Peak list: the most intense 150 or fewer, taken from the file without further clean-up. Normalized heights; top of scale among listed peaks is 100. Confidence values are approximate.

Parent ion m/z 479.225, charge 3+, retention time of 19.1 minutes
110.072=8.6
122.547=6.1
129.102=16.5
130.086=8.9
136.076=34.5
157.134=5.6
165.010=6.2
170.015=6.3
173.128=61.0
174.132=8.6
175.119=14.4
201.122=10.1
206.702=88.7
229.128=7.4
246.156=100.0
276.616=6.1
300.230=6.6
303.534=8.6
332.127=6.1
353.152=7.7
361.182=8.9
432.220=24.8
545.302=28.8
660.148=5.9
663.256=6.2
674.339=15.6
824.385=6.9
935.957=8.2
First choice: YM(+15.99)HSQVELADAR
Estimated confidence: 0.99
Mods: oxidation on M2
Cleavages seen: 7 of 11
Protein match: Lysyl aminopeptidase (PF1861, Q8TZW4)
Protein positions: 312-323
Species: Pyrococcus furiosus
Order not fixed by the main ion series: Y1-Q5
Assignments: [(110.072, "immonium H"), (136.076, "immonium Y"), (175.119, "y1"), (229.128, "y2-NH3"), (246.156, "y2"), (332.127, "b5²⁺"), (361.182, "y3"), (432.220, "y4"), (545.302, "y5"), (663.256, "b5"), (674.339, "y6")]

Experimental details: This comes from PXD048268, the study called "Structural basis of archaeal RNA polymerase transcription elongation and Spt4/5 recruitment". Material from Pyrococcus furiosus was analysed. The sample: material: His-tag affinity eluate from cell lysate; genotype: His-tagged rpoD (RNA polymerase subunit D); treatment: pulldown bait: His-tagged RNA polymerase; time: 12 hours growth; medium: half-strength SME with yeast extract, peptone, pyruvate; setting: 95 °C, anaerobic. The peptides result from digestion with trypsin. Which instrument? Q Exactive HF.